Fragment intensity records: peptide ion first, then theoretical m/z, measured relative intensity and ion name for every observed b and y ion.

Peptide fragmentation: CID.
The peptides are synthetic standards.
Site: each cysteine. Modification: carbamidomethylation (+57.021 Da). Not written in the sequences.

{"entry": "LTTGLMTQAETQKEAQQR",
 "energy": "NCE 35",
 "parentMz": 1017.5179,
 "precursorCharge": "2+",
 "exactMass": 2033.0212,
 "ions": [[303.178, 8, "y2"], [373.208, 4, "b4"], [431.236, 15, "y3"], [486.292, 14, "b5"], [502.273, 67, "y4"], [559.283, 4, "y9^2"], [594.802, 3, "y10^2"], [617.333, 7, "b6"], [631.316, 65, "y5"], [658.831, 5, "y11^2"], [702.364, 12, "b13^2"], [718.380, 9, "b7"], [759.411, 60, "y6"], [766.885, 10, "b14^2"], [774.875, 12, "y13^2"], [802.403, 4, "b15^2"], [846.439, 8, "b8"], [859.928, 50, "y15^2"], [866.433, 2, "b16^2"], [887.469, 30, "y7"], [910.452, 100, "y16^2"], [917.476, 10, "b9"], [930.462, 2, "b17^2"], [988.517, 93, "y8"], [1046.519, 6, "b10"], [1117.560, 53, "y9"], [1147.566, 6, "b11"], [1188.597, 88, "y10"], [1275.625, 7, "b12"], [1316.655, 27, "y11"], [1403.720, 8, "b13"], [1417.703, 39, "y12"], [1532.762, 17, "b14"], [1548.744, 15, "y13"], [1603.800, 5, "b15"], [1661.828, 1, "y14"], [1718.849, 1, "y15"], [1731.858, 1, "b16"], [1859.917, 2, "b17"]]}

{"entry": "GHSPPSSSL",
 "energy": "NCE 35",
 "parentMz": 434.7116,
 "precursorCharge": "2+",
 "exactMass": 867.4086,
 "ions": [[132.102, 22, "y1"], [190.090, 1, "b4^2"], [195.088, 7, "b2"], [219.134, 56, "y2"], [282.120, 14, "b3"], [282.132, 14, "b6^2"], [306.166, 18, "y3"], [325.648, 2, "b7^2"], [369.164, 59, "b8^2"], [379.172, 20, "b4"], [393.198, 14, "y4"], [406.201, 2, "y8^2"], [476.225, 6, "b5"], [490.251, 6, "y5"], [563.257, 34, "b6"], [587.304, 14, "y6"], [650.289, 67, "b7"], [674.336, 6, "y7"], [737.321, 100, "b8"]]}

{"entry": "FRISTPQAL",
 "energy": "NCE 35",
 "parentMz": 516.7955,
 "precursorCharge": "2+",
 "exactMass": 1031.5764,
 "ions": [[203.139, 10, "y2"], [303.174, 1, "b5^2"], [304.177, 3, "b2"], [331.198, 1, "y3"], [351.700, 1, "b6^2"], [415.730, 10, "b7^2"], [417.261, 2, "b3"], [428.250, 44, "y4"], [451.248, 100, "b8^2"], [504.293, 6, "b4"], [529.298, 4, "y5"], [605.341, 47, "b5"], [616.330, 1, "y6"], [702.393, 1, "b6"], [729.414, 3, "y7"], [830.452, 26, "b7"], [885.515, 1, "y8"], [901.489, 10, "b8"]]}

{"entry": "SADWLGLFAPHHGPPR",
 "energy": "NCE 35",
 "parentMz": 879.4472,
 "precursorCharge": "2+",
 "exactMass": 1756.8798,
 "ions": [[272.172, 1, "y2"], [274.103, 1, "b3"], [369.224, 9, "y3"], [426.246, 26, "y4"], [460.183, 5, "b4"], [508.265, 2, "y9^2"], [563.305, 24, "y5"], [564.807, 6, "y10^2"], [573.267, 6, "b5"], [593.317, 7, "y11^2"], [598.298, 2, "b11^2"], [630.288, 6, "b6"], [649.859, 11, "y12^2"], [695.339, 2, "b13^2"], [700.364, 5, "y6"], [742.899, 61, "y13^2"], [743.372, 61, "b7"], [792.391, 6, "b15^2"], [797.417, 100, "y7"], [800.413, 13, "y14^2"], [868.454, 44, "y8"], [890.441, 5, "b8"], [961.478, 14, "b9"], [1015.522, 48, "y9"], [1058.531, 2, "b10"], [1128.606, 12, "y10"], [1185.628, 46, "y11"], [1195.589, 11, "b11"], [1298.712, 7, "y12"], [1332.648, 24, "b12"], [1389.670, 12, "b13"], [1484.791, 1, "y13"], [1486.723, 1, "b14"], [1583.775, 2, "b15"]]}

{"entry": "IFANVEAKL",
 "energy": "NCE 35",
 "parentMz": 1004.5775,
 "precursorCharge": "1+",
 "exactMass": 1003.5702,
 "ions": [[331.234, 7, "y3"], [332.197, 3, "b3"], [446.240, 10, "b4"], [460.277, 24, "y4"], [545.308, 47, "b5"], [559.345, 19, "y5"], [673.388, 22, "y6"], [674.351, 69, "b6"], [744.425, 46, "y7"], [745.388, 100, "b7"], [873.483, 93, "b8"], [891.493, 30, "y8"]]}

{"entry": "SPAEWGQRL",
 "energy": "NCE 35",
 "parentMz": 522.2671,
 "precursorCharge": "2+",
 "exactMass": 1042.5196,
 "ions": [[185.092, 9, "b2"], [237.145, 1, "y4^2"], [256.129, 20, "b3"], [288.203, 10, "y2"], [330.185, 6, "y5^2"], [385.172, 37, "b4"], [394.706, 1, "y6^2"], [416.262, 10, "y3"], [430.225, 6, "y7^2"], [456.720, 51, "b8^2"], [473.283, 75, "y4"], [478.751, 43, "y8^2"], [571.251, 18, "b5"], [628.273, 4, "b6"], [659.362, 100, "y5"], [756.331, 3, "b7"], [788.405, 34, "y6"], [859.442, 23, "y7"], [912.432, 2, "b8"], [956.495, 1, "y8"]]}

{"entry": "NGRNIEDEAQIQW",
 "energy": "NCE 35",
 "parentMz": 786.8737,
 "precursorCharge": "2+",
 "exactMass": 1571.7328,
 "ions": [[328.173, 3, "b3"], [333.156, 21, "y2"], [400.188, 1, "b7^2"], [442.216, 5, "b4"], [446.240, 13, "y3"], [464.710, 3, "b8^2"], [500.228, 6, "b9^2"], [555.300, 20, "b5"], [564.257, 57, "b10^2"], [574.298, 12, "y4"], [620.799, 84, "b11^2"], [645.336, 11, "y5"], [684.342, 98, "b6"], [684.829, 98, "b12^2"], [701.341, 7, "y11^2"], [729.852, 6, "y12^2"], [774.378, 5, "y6"], [799.369, 14, "b7"], [889.405, 8, "y7"], [928.412, 23, "b8"], [999.449, 34, "b9"], [1018.448, 5, "y8"], [1127.508, 57, "b10"], [1131.532, 1, "y9"], [1240.592, 100, "b11"], [1245.575, 1, "y10"], [1368.650, 3, "b12"], [1401.676, 1, "y11"], [1458.697, 1, "y12"]]}

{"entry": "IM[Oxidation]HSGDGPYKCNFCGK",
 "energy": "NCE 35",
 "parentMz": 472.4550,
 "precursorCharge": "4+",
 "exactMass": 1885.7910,
 "ions": [[147.113, 4, "y1"], [204.134, 5, "y2"], [243.112, 3, "b4^2"], [256.120, 6, "y4^2"], [261.127, 4, "b2"], [271.623, 3, "b5^2"], [305.139, 2, "y7^3"], [313.142, 3, "y5^2"], [329.137, 28, "b6^2"], [357.647, 9, "b7^2"], [359.493, 3, "y8^3"], [364.165, 27, "y3"], [368.171, 2, "b10^3"], [391.844, 49, "y9^3"], [393.157, 19, "y6^2"], [398.186, 14, "b3"], [406.174, 15, "b8^2"], [410.851, 19, "y10^3"], [449.194, 24, "y11^3"], [459.529, 18, "b12^3"], [468.201, 1, "y12^3"], [485.218, 7, "b4"], [487.705, 4, "b9^2"], [497.211, 9, "y13^3"], [508.552, 6, "b13^3"], [511.233, 21, "y4"], [538.736, 31, "y8^2"], [542.239, 16, "b5"], [542.898, 16, "y14^3"], [551.753, 13, "b10^2"], [580.902, 14, "b15^3"], [587.263, 63, "y9^2"], [591.910, 100, "y15^3"], [615.773, 78, "y10^2"], [625.276, 13, "y5"], [631.768, 14, "b11^2"], [657.266, 24, "b6"], [673.287, 25, "y11^2"], [688.790, 11, "b12^2"], [701.798, 5, "y12^2"], [714.288, 10, "b7"], [745.314, 5, "y13^2"], [762.324, 4, "b13^2"], [785.307, 10, "y6"], [811.340, 1, "b8"], [813.843, 2, "y14^2"], [842.339, 1, "b14^2"], [870.850, 1, "b15^2"], [913.402, 1, "y7"], [974.404, 2, "b9"], [1076.465, 1, "y8"], [1102.499, 1, "b10"], [1376.572, 1, "b12"]]}

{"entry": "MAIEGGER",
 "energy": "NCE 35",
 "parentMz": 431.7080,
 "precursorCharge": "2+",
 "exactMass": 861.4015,
 "ions": [[175.119, 23, "y1"], [203.085, 47, "b2"], [304.162, 1, "y2"], [316.169, 30, "b3"], [330.669, 29, "y6^2"], [361.183, 6, "y3"], [366.188, 1, "y7^2"], [418.204, 48, "y4"], [445.212, 18, "b4"], [502.233, 2, "b5"], [547.247, 72, "y5"], [559.254, 1, "b6"], [660.331, 100, "y6"], [688.297, 2, "b7"], [731.368, 26, "y7"]]}

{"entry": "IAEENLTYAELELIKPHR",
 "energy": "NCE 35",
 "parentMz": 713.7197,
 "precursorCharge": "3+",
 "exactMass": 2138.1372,
 "ions": [[205.119, 1, "y3^2"], [269.166, 1, "y4^2"], [312.178, 1, "y2"], [314.171, 2, "b3"], [382.250, 1, "y6^2"], [409.231, 5, "y3"], [443.214, 2, "b4"], [446.772, 1, "y7^2"], [503.314, 2, "y8^2"], [537.326, 3, "y4"], [557.257, 3, "b5"], [567.835, 2, "y9^2"], [603.354, 8, "y10^2"], [650.410, 2, "y5"], [670.341, 7, "b6"], [684.885, 19, "y11^2"], [735.409, 48, "y12^2"], [763.494, 1, "y6"], [771.388, 1, "b7"], [791.951, 7, "y13^2"], [848.973, 29, "y14^2"], [892.536, 1, "y7"], [913.494, 37, "y15^2"], [914.491, 11, "b16^2"], [934.452, 2, "b8"], [978.015, 100, "y16^2"], [1005.489, 2, "b9"], [1005.620, 2, "y8"], [1013.534, 42, "y17^2"], [1134.531, 1, "b10"], [1134.663, 1, "y9"], [1205.700, 1, "y10"], [1247.615, 1, "b11"], [1368.763, 1, "y11"], [1376.658, 1, "b12"], [1489.742, 1, "b13"], [1602.826, 1, "b14"]]}

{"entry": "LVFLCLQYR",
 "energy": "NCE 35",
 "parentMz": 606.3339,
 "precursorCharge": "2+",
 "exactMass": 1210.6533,
 "ions": [[175.119, 3, "y1"], [213.160, 24, "b2"], [290.166, 1, "y4^2"], [338.182, 34, "y2"], [360.228, 35, "b3"], [370.181, 6, "y5^2"], [426.723, 4, "y6^2"], [466.241, 31, "y3"], [473.312, 22, "b4"], [500.258, 100, "y7^2"], [549.792, 6, "y8^2"], [579.325, 32, "y4"], [633.343, 11, "b5"], [739.356, 90, "y5"], [746.427, 14, "b6"], [852.440, 41, "y6"], [874.486, 17, "b7"], [999.508, 84, "y7"], [1037.549, 6, "b8"], [1098.576, 1, "y8"]]}

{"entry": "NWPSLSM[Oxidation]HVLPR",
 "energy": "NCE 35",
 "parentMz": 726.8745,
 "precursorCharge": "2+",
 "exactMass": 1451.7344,
 "ions": [[272.172, 7, "y2"], [301.130, 4, "b2"], [385.256, 8, "y3"], [398.182, 2, "b3"], [428.229, 2, "y7^2"], [484.324, 5, "y4"], [485.214, 5, "b4"], [485.216, 5, "b8^2"], [528.287, 2, "y9^2"], [534.750, 2, "b9^2"], [576.813, 100, "y10^2"], [591.292, 33, "b10^2"], [598.298, 3, "b5"], [621.383, 5, "y5"], [639.819, 5, "b11^2"], [669.853, 24, "y11^2"], [685.330, 6, "b6"], [768.419, 4, "y6"], [832.366, 1, "b7"], [855.451, 9, "y7"], [968.535, 3, "y8"], [969.425, 4, "b8"], [1055.567, 2, "y9"], [1068.493, 5, "b9"], [1152.619, 29, "y10"], [1181.577, 9, "b10"], [1278.630, 2, "b11"], [1338.699, 1, "y11"]]}

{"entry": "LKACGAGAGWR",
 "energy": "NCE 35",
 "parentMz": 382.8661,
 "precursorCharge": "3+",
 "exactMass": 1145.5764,
 "ions": [[157.115, 1, "b3^2"], [175.119, 4, "y1"], [181.103, 1, "y2^2"], [209.614, 9, "y3^2"], [237.131, 1, "b4^2"], [242.186, 7, "b2"], [245.132, 17, "y4^2"], [265.641, 1, "b5^2"], [273.643, 34, "y5^2"], [301.160, 37, "b6^2"], [309.161, 5, "y6^2"], [313.223, 1, "b3"], [337.672, 4, "y7^2"], [361.198, 23, "y2"], [365.189, 43, "b8^2"], [393.700, 3, "b9^2"], [417.687, 3, "y8^2"], [418.220, 100, "y3"], [453.206, 20, "y9^2"], [473.254, 16, "b4"], [486.740, 2, "b10^2"], [489.257, 17, "y4"], [517.253, 23, "y10^2"], [530.276, 7, "b5"], [546.278, 47, "y5"], [601.313, 32, "b6"], [617.315, 4, "y6"], [658.334, 11, "b7"], [674.337, 2, "y7"], [729.371, 3, "b8"], [786.393, 1, "b9"]]}